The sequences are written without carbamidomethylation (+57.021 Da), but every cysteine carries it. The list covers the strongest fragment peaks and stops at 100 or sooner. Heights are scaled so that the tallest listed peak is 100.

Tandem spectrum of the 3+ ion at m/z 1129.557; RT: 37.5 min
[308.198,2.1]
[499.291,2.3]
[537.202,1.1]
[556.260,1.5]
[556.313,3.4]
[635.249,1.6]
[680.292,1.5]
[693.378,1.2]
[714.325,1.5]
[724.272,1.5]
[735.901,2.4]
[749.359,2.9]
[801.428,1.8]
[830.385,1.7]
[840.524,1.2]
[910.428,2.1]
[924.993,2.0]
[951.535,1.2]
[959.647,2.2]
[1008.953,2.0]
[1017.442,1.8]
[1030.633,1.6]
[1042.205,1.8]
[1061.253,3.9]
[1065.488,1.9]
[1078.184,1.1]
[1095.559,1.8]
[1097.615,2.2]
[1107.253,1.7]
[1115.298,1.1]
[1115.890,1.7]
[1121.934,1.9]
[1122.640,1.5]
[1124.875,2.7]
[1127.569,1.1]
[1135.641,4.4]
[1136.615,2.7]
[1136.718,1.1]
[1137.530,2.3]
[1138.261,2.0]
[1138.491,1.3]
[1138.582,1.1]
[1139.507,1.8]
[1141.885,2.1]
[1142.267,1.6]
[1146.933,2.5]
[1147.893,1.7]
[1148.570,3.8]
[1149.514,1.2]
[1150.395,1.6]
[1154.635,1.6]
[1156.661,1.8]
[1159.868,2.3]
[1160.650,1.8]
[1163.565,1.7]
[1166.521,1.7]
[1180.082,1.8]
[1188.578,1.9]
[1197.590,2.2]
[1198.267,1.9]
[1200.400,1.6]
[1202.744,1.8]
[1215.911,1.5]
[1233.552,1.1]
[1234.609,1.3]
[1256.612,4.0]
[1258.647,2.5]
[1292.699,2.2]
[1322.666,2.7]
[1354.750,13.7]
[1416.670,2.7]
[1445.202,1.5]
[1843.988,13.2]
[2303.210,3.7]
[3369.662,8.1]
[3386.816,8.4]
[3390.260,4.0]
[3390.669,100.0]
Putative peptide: LDYDAAVQHLAPACEYTNPPPIGTVHGPAGVR
How sure: tentative, 60%
Not ruled out: something unlisted (tentative, 40%)
Neutral mass: 3385.649 Da
Ions assigned: 499.291 = y5 | 556.313 = y6 | 693.378 = y7 | 1065.488 = b19^2 | 1095.559 = y21^2 | 1160.650 = y12 | 1197.590 = b11 | 1354.750 = y14

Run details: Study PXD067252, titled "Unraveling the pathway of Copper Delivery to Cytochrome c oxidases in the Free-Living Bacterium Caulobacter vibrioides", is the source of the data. Species of origin: Caulobacter vibrioides NA1000. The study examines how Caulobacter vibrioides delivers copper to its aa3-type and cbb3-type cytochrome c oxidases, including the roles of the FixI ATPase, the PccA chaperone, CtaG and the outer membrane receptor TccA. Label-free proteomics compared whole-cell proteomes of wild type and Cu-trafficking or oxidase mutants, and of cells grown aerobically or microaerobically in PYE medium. Experimental condition: strain: NA1000; material: whole cells. The protein sample was treated with trypsin for digestion. Data were collected on timsTOF Pro.